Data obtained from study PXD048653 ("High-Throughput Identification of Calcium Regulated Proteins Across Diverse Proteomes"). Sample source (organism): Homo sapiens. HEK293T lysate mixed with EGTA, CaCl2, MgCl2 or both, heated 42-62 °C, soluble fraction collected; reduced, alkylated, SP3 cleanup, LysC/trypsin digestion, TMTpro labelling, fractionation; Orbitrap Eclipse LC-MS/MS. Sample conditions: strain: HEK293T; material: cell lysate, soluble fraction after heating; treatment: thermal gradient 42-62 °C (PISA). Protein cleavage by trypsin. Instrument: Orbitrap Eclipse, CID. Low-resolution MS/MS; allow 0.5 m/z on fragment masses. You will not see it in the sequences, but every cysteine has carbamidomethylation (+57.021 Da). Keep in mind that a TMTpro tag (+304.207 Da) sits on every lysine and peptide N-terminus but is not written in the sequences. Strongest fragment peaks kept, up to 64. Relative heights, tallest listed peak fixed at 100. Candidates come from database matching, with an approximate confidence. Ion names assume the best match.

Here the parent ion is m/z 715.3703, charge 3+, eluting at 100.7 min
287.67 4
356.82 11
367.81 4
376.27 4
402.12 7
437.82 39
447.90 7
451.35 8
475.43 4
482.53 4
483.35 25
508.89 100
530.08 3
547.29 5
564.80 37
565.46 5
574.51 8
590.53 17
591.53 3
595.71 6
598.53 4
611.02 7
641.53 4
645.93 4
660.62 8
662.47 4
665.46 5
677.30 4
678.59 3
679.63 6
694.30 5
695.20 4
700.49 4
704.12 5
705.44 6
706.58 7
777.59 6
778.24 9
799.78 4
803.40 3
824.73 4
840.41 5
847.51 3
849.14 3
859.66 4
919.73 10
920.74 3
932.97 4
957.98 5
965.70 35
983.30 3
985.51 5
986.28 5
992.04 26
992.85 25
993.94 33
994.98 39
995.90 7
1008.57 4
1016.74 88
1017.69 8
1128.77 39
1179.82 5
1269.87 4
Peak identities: 919.73 y9, 1016.74 y10 +P, 508.89 y10++, 1179.82 y11 +Y, 590.53 y11++, 475.43 b2 +GL, 574.51 b3 +V, 965.70 b6 +CCA, 483.35 b6++, 1128.77 b7 +Y, 849.14 b13++, 451.35 y9-H2O++, 920.74 y9 iso1, 1017.69 y10 iso1
Candidates:
1. GLVCCAYPPGAFVSVSR [99%]
Modifications: only the fixed ones; Chemical formula: C89[13C]7H151N23[15N]2O26S2; Precursor mass error: +0.5 ppm; Intensity explained: 46%; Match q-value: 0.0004; Source protein: Phospholipase A-2-activating protein (PLAA, Q9Y263); Measured neutral mass: 2143.089 Da